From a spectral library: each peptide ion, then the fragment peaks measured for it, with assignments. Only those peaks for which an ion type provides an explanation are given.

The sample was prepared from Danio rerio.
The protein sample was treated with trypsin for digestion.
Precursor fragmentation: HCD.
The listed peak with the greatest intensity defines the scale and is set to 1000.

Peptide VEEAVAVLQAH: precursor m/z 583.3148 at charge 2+
143.118|85 "internal AV-CO"
156.077|478 "y1"
171.113|115 "internal AV"
173.093|52 "internal EA-CO"
201.088|140 "internal EA"
201.124|920 "a2"
209.104|42 "y2-H2O"
227.115|421 "y2"
229.119|1000 "b2"
231.098|56 "internal EE-CO"
241.083|58 "internal EE-H2O"
242.150|178 "internal LQ"
259.093|126 "internal EE"
270.182|68 "internal VAV"
282.146|79 "internal EAV-H2O"
284.198|42 "internal AVL"
300.157|96 "internal EAV"
312.120|105 "internal EEA-H2O"
313.188|61 "internal LQA"
330.130|192 "internal EEA"
337.163|95 "y3-H2O"
338.146|135 "y3-NH3"
341.220|118 "internal VLQ"
355.173|223 "y3"
358.161|319 "b3"
371.194|100 "internal EAVA"
411.189|73 "b4-H2O"
412.257|98 "internal AVLQ"
429.199|252 "b4"
468.258|427 "y4"
567.326|281 "y5"
599.306|44 "b6"
638.364|606 "y6"
737.432|238 "y7"
808.466|229 "y8"
919.496|58 "y9-H2O"
937.511|233 "y9"
1066.550|60 "y10"
Estimated probability: 99%

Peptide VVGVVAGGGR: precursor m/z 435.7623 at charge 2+
129.103|164 "internal VG-CO"
157.098|35 "internal VG"
158.093|28 "y1-NH3"
171.150|672 "a2"
175.120|126 "y1"
199.145|245 "b2"
215.115|18 "y2-NH3"
228.136|20 "internal VAG"
228.171|21 "a3"
256.166|293 "b3"
327.239|105 "a4"
329.158|39 "y4-NH3"
346.184|136 "y4"
355.235|54 "b4"
400.196|55 "y5-NH3"
417.222|281 "y5"
516.290|500 "y6"
615.360|67 "y7"
655.355|33 "y8-NH3"
672.381|1000 "y8"
771.454|94 "y9"
Estimated probability: 99%